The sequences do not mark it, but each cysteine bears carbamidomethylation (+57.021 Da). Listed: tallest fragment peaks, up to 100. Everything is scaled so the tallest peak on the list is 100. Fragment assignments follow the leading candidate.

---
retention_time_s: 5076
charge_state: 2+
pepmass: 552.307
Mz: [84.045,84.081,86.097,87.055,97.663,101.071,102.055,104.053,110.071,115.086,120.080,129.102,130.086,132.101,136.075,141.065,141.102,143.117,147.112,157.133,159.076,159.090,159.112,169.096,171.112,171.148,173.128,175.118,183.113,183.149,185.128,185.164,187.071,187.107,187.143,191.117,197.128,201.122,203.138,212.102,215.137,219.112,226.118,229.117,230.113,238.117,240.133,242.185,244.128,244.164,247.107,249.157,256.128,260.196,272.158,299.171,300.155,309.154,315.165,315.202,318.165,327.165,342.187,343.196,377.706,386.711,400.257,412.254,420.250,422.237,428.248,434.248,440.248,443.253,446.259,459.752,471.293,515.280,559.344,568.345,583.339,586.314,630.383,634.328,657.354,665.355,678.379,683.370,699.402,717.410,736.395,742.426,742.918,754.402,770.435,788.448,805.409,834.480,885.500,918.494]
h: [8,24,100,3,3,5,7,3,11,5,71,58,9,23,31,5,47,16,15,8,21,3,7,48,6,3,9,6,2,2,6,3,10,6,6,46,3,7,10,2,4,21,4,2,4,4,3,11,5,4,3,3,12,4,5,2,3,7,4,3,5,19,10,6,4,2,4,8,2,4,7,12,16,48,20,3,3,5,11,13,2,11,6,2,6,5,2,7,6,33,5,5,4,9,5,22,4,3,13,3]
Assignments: 86.097 is immonium L/I; 120.080 is immonium F; 443.253 is y9(2+); 169.096 is internal AP; 141.102 is internal AP-28; 191.117 is a2; 717.410 is y7; 84.081 is immonium K-17; 132.101 is y1; 788.448 is y8; 159.076 is internal AS; 219.112 is b2; 446.259 is y4; 327.165 is internal APAS; 440.248 is internal PASAL; 568.345 is internal PASALK; 885.500 is y9; 434.248 is y9-18(2+); 256.128 is internal PAS; 242.185 is internal LK; 559.344 is y5; 187.071 is internal N(deam)A; 203.138 is y2; 428.248 is y4-18; 699.402 is y7-18; 630.383 is y6; 185.128 is y2-18; 343.196 is internal ASAL; 770.435 is y8-18; 141.065 is internal AS-18; 244.128 is internal KN(deam); 318.165 is y3; 272.158 is internal SAL; 230.113 is internal ASA; 400.257 is internal SALK; 315.165 is internal KN(deam)A; 238.117 is internal PAS-18; 240.133 is internal APA; 300.155 is y3-18; 212.102 is internal ASA-18
Likeliest peptide: FAPASALKN(deam)AL
Match probability: 0.99
Runners-up: none
Mods: deamidation on N9
Chemical formula: C51H82N12O15
Calculated monoisotopic mass: 1102.6023 Da
Share of listed intensity explained: 65%
Neutral mass: 1102.599 Da

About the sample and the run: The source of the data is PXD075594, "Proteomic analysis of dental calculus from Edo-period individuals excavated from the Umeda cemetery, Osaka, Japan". Experimental condition: organism: Homo sapiens; material: dental calculus (archaeological). Protein cleavage by trypsin. Mass spectrometer: Q Exactive Plus. Fragmentation method: HCD.